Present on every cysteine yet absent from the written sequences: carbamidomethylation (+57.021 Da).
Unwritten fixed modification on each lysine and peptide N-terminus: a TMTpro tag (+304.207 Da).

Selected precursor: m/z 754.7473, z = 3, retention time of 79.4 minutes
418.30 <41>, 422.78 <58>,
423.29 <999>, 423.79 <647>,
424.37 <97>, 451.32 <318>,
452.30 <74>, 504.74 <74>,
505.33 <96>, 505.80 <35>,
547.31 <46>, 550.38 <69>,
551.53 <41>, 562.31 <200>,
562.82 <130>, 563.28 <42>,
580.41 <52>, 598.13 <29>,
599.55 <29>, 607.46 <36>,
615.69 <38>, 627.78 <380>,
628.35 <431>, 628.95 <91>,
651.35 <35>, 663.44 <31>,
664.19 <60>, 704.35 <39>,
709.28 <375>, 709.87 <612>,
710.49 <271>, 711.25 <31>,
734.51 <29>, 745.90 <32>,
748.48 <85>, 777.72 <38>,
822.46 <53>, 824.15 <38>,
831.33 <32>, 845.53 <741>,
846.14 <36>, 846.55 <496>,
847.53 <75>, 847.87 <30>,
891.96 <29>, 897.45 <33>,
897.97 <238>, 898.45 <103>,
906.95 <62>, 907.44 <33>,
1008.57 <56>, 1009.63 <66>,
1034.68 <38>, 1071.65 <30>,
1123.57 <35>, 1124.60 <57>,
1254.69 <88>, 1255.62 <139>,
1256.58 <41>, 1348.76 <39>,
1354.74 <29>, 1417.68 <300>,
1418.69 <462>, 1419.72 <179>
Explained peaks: 423.29 = y5^2, 845.53 = y5, 627.78 = b8^2, 709.28 = b9^2 or b3, 451.32 = y1, 1417.68 = b9, 897.97 = y13^2, 562.31 = b7^2, 1254.69 = b8, 748.48 = y4, 452.30 = y1+i, 550.38 = y2, 1008.57 = y6, 822.46 = b4, 1123.57 = b7, 651.35 = y3, 663.44 = y9^2
Sequence: YQIIDGEMYPPTVK, probability 0.99
Calculated mass: 2261.2263 Da; Precursor error: -2.7 ppm; Matched intensity: 44%; Backbone bonds with an ion: 10 of 13; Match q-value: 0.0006; Taxon: Homo sapiens; Order not shown by the fragments: Q2-I4, G6-E7

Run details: Source organism: Homo sapiens. Enzyme used for proteolysis: trypsin. For these measurements the instrument was Orbitrap Fusion Lumos and fragmentation was done by CID. Expect fragment mass errors of up to 0.5 m/z.